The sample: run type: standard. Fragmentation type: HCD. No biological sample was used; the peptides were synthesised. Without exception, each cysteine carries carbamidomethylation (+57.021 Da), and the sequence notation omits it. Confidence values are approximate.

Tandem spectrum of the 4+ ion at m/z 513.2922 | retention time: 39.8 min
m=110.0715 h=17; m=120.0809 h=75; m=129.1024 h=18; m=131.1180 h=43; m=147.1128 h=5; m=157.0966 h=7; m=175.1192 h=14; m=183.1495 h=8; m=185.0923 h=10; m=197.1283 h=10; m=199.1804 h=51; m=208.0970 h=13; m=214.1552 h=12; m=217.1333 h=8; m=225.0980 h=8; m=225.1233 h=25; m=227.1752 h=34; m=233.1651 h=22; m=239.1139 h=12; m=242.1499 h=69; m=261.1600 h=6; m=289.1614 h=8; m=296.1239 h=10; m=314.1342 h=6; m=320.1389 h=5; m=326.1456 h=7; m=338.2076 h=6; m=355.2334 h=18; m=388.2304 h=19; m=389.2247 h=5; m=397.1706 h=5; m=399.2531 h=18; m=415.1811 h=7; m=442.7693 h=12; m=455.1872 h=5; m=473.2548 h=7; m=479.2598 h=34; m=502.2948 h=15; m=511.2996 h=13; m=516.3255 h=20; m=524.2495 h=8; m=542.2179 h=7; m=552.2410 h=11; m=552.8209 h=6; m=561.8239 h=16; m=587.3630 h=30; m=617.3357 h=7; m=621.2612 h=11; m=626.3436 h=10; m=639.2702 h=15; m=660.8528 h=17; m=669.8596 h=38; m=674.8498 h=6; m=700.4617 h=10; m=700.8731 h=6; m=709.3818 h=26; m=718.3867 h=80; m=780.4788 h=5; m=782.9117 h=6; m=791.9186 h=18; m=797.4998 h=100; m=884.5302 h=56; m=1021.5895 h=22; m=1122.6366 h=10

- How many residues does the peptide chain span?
  18 residues.

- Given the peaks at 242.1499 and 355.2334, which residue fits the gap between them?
  Spacing 113.0835 -> leucine or isoleucine (L/I), residue mass 113.0841.

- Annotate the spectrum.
  175.1192: y1
289.1614: y2
388.2304: y3
516.3255: y4
587.3630: y5
797.4998: y7
399.2531: y7++
884.5302: y8
442.7693: y8++
1021.5895: y9
511.2996: y9++
1122.6366: y10
561.8239: y10++
626.3436: y11++
669.8596: y12++
718.3867: y13++
479.2598: y13+++
791.9186: y14++
242.1499: b2
355.2334: b3
780.4788: y7-NH3
502.2948: y9-H2O++
552.8209: y10-H2O++
617.3357: y11-H2O++
660.8528: y12-H2O++
709.3818: y13-H2O++
782.9117: y14-H2O++
225.1233: b2-NH3
338.2076: b3-NH3
214.1552: a2
157.0966: int PS-CO
185.0923: int PS
199.1804: int LL-CO
225.0980: int HS
227.1752: int LL
233.1651: int LF-CO
239.1139: int TH
261.1600: int LF
296.1239: int PSE-H2O
314.1342: int PSE
326.1456: int THS
415.1811: int PSET
455.1872: int SETH
552.2410: int PSETH
639.2702: int PSETHS
110.0715: imm H
120.0809: imm F

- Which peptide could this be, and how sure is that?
  1. LQLLFPSETHSPLAKVNR	firm

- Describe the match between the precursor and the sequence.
  theoretical_mz=513.2916; error=+1.3 ppm.

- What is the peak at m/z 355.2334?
  m/z 355.2334 is due to b3, that is, the first 3 residues (LQL), charge 1+.

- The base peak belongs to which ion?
  m/z: 797.4998 | Ion: y7 | Description: the last 7 residues (PLAKVNR), charge 1+

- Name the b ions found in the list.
  b2 and b3.